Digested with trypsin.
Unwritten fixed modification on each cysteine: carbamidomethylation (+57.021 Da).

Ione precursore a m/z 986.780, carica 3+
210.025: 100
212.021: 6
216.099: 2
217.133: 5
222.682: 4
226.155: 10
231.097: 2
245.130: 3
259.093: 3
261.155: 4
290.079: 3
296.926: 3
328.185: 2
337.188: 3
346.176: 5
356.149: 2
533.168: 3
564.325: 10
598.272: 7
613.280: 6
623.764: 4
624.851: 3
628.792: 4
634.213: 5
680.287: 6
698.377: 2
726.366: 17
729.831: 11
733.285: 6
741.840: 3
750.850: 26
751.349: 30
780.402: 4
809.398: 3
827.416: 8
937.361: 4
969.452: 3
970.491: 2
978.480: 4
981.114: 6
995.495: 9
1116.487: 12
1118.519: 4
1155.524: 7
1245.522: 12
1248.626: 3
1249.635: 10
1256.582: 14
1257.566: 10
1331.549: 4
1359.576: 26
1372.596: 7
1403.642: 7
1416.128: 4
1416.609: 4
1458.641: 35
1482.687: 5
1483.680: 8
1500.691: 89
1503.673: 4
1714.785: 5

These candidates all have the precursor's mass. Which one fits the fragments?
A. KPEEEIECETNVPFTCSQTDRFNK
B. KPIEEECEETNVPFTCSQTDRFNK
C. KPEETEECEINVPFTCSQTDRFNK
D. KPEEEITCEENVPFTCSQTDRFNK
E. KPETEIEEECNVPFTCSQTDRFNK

Choose D, KPEEEITCEENVPFTCSQTDRFNK. b and y ions with a match: 18 for A, 17 for B, 17 for C, 20 for D and 18 for E.

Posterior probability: 0.99
Fragment assignments: 216.099 [internal SQ] | 217.133 [internal PF-CO] | 226.155 [b2] | 231.097 [internal EE-CO] | 245.130 [internal PF] | 259.093 [internal EE] | 261.155 [y2] | 290.079 [internal CE] | 337.188 [b3-H2O] | 346.176 [internal PFT] | 533.168 [internal CEEN] | 564.325 [y4] | 598.272 [internal PEEEI] | 613.280 [b5] | 628.792 [y10++] | 680.287 [b11++] | 698.377 [a6] | 726.366 [b6] | 729.831 [b12++] | 741.840 [y12-H2O++] | 750.850 [y12++] | 751.349 [y12++ 13C] | 780.402 [y6] | 809.398 [b7-H2O] | 827.416 [b7] | 981.114 [precursor-NH3+++] | 995.495 [y8] | 1116.487 [b9] | 1155.524 [y9] | 1245.522 [b10] | 1256.582 [y10] | 1359.576 [b11] | 1403.642 [y11] | 1458.641 [b12] | 1482.687 [y12-H2O] | 1483.680 [y12-NH3] | 1500.691 [y12]